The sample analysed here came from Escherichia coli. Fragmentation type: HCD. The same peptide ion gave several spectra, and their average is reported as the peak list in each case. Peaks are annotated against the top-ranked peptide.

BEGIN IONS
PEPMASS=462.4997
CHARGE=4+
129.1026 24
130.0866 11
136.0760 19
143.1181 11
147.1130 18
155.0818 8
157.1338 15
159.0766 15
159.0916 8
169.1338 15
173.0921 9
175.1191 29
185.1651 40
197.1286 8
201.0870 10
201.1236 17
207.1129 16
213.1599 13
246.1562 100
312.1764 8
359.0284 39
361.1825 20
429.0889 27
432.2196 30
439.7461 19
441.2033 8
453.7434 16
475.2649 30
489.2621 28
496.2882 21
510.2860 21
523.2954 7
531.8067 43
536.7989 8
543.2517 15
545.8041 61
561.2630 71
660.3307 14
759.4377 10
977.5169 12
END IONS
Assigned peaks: 175.1191 y1, 246.1562 y2, 361.1825 y3, 432.2196 y4, 561.2630 y5, 660.3307 y6, 475.2649 y14+++, 159.0766 b2, 453.7434 b10++, 510.2860 b11++, 545.8041 b12++, 543.2517 y5-H2O, 536.7989 b12-H2O++, 169.1338 int PV-CO, 173.0921 int EA-CO, 197.1286 int PV, 201.0870 int EA
Match: ASAHGKPSGILAPVEADAR
Est. probability: 99%
Elemental formula: C79H131N25O26 | Backbone bonds with an ion: 11 of 18 | Protein match: 5-keto-4-deoxy-D-glucarate aldolase (garL, P23522) | Organism: Escherichia coli